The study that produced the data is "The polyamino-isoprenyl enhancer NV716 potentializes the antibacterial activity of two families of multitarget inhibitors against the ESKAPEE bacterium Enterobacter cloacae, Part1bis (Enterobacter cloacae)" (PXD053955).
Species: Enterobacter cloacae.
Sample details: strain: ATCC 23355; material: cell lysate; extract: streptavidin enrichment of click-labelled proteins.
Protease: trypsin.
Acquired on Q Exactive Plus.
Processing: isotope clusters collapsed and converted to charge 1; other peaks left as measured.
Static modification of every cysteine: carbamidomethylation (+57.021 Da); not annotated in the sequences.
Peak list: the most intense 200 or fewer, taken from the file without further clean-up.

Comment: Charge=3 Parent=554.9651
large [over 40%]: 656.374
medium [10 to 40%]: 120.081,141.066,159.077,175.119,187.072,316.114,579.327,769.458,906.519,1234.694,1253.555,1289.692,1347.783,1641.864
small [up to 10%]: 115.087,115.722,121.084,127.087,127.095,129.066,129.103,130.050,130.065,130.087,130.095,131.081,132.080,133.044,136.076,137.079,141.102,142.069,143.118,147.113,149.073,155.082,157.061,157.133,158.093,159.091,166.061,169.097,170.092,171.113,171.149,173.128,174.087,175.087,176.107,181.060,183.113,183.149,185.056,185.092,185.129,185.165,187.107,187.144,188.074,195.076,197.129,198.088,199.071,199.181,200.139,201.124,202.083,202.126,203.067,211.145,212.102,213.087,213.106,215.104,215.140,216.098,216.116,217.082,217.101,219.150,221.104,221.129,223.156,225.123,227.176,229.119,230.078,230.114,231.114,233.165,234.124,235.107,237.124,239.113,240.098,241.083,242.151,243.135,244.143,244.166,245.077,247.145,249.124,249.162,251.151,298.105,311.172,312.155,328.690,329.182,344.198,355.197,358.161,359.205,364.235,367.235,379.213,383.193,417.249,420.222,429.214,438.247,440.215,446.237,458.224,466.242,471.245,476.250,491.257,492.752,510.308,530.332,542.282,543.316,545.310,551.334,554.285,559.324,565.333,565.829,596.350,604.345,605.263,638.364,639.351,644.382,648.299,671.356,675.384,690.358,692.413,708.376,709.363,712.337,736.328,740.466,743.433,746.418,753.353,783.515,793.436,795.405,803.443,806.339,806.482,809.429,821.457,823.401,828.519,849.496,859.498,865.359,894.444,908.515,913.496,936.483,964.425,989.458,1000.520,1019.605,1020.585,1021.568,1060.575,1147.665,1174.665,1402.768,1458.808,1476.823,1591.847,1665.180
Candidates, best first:
1. ADELSQIHIPLSPSR [0.99]
Chemical formula: C72H119N21O24; Theoretical neutral mass: 1661.8737 Da; Precursor mass error: -0.1 ppm; Intensity explained: 52%; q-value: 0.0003; From protein: IucA/IucC family siderophore biosynthesis protein (HWQ14_13225, A0A7H8UF54); Species: Enterobacter cloacae; Neutral mass: 1661.873 Da; Order not shown by the fragments: P13-S14
Peak assignments: 656.374: y6; 906.519: y8; 187.072: b2; 1234.694: y11; 769.458: y7; 159.077: a2; 316.114: b3; 1347.783: y12; 175.119: y1; 466.242: int SQIH; 251.151: int IH; 215.140: int EL-CO; 446.237: y4; 1476.823: y13; 359.205: y3; 1591.847: y14; 216.098: int SQ; 245.077: int DE; 1458.808: y13-H2O; 223.156: int IH-CO; 329.182: int LSQ; 1019.605: y9; 328.690: y6++; 243.135: int EL; 201.124: int LS; 364.235: int IHI; 510.308: y9++; 225.123: int EL-H2O; 217.082: int DE-CO; 183.149: int IP-CO; 559.324: y5; 429.214: y4-NH3; 173.128: int LS-CO; 311.172: int LSQ-H2O; 638.364: y6-H2O; 639.351: y6-NH3; 358.161: int DEL; 298.105: b3-H2O; 211.145: int IP; 198.088: int SQ-H2O; 379.213: int QIH; 188.074: b2 isotope; 183.113: int LS-H2O; 158.093: y1-NH3; 458.224: int ELSQ; 1147.665: y10; 565.333: y10-H2O++; 185.092: int SP; 217.101: int SQ isotope; 242.151: int QI; 244.143: y2-H2O; 202.126: int LS isotope